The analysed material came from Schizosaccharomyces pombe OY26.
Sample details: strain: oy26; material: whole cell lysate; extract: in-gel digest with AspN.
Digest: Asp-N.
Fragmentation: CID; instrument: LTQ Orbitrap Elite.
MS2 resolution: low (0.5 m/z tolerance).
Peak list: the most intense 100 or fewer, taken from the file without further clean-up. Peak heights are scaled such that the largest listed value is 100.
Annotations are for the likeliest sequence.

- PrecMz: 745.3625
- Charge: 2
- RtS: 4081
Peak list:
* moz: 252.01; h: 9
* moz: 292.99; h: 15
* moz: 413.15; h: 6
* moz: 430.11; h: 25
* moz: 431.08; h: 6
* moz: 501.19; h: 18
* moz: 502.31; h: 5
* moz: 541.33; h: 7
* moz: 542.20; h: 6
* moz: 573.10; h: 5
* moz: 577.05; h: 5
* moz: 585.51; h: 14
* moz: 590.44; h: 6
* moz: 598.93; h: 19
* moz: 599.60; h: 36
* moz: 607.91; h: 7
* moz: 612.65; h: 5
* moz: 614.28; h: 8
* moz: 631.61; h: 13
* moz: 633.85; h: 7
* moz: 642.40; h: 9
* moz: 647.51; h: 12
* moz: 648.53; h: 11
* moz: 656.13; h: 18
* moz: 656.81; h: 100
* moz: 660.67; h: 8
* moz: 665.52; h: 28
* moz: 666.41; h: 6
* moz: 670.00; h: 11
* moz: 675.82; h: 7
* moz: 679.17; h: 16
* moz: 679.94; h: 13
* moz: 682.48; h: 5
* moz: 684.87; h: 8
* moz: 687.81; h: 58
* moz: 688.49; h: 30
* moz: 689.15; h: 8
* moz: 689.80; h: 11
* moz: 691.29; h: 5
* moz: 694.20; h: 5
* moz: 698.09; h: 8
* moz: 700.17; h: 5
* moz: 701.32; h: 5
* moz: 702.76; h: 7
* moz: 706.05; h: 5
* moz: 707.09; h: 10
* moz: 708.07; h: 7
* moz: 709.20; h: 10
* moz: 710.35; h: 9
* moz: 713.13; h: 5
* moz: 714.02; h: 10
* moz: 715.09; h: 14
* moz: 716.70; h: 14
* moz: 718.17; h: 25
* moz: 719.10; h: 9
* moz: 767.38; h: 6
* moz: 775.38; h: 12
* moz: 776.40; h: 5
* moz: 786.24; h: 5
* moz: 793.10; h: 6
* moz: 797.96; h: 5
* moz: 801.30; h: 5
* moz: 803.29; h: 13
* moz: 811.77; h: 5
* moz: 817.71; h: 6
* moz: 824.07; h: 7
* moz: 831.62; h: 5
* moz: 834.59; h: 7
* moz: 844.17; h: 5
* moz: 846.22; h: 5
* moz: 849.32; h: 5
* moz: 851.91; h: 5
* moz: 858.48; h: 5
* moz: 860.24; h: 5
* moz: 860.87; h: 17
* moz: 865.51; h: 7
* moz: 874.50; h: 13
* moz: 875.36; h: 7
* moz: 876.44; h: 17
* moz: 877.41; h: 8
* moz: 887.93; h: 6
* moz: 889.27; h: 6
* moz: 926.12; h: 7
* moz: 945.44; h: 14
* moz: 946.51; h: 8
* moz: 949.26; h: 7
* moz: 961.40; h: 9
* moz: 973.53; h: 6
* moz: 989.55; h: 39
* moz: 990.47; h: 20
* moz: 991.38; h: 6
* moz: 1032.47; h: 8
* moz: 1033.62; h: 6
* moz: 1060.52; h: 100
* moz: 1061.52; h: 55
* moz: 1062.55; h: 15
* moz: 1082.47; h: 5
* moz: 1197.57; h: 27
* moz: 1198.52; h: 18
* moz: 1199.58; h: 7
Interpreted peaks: y2 (292.99); y3 (430.11); y4 (501.19); y5 (614.28); y7 (786.24); y12++ (687.81); b5 (541.33); b7 (775.38); b8 (876.44); b9 (989.55); b10 (1060.52); b11 (1197.57); b11++ (599.60); b12++ (656.81); y3-NH3 (413.15); b8-H2O (858.48); y3 iso1 (431.08); y4 iso1 (502.31); b7 iso1 (776.40); b8 iso1 (877.41); b9 iso1 (990.47); b10 iso1 (1061.52); b11 iso1 (1198.52)
Suggested sequence: DLGVRYATLAHNC(cam) [0.99]
Calculated mass: 1488.7143 Da; Error: -2.6 ppm; Intensity explained: 46%; Bond coverage: 9 of 12; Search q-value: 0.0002; Neutral mass: 1488.710 Da